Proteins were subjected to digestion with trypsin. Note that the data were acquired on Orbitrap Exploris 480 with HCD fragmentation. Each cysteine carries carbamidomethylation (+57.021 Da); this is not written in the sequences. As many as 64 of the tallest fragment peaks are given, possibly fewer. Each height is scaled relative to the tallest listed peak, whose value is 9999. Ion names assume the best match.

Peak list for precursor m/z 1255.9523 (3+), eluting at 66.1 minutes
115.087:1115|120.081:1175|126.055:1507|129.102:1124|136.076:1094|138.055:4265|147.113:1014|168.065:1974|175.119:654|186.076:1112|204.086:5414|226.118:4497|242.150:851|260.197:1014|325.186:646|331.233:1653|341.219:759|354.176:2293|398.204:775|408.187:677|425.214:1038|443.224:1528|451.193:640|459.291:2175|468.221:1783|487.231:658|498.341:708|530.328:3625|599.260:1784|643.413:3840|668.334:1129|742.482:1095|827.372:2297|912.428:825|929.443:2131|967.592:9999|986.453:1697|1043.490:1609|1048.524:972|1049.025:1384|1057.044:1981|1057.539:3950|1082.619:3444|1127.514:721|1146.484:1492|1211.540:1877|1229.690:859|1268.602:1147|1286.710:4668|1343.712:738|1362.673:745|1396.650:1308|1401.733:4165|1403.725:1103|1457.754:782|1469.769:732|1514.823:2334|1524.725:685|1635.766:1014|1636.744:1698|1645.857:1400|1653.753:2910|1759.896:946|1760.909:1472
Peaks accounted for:
147.113	y1
260.197	y2
331.233	y3
459.291	y4
530.328	y5
643.413	y6
742.482	y7
967.592	y9
1082.619	y10
1229.690	y11
1286.710	y12
1401.733	y13
1514.823	y14
1645.857	y15
1759.896	y16
1057.044	y19(2+)
242.150	b3
443.224	b5
668.334	b7
929.443	b10
1043.490	b12
1268.602	b14
1396.650	b15
1524.725	b16
129.102	y1-18
1048.524	y19-17(2+)
425.214	b5-18
912.428	b10-17
226.118	int(PQ)
325.186	int(PQV)
341.219	int(QVL)
354.176	int(PQQ)
468.221	int(PQQN)
487.231	int(QNML)
599.260	int(PQQNM)
120.081	immonium F
1049.025	y19-17(2+) M+1
1057.539	y19(2+) M+1
1760.909	y16 M+1
Assignment: LAGSNPQGGFGGPQQQQPQQNMLN(+0.98)GFDPQVLAQALK selected as M+1
Confidence: 40%
Lower-ranked matches: LAGSNPQGGFGGPQQQQ(+0.98)PQQNMLN(+0.98)GFDPQVLAQALK (35%); LAGSNPQGGFGGPQQQ(+0.98)QPQQNMLN(+0.98)GFDPQVLAQALK (10%)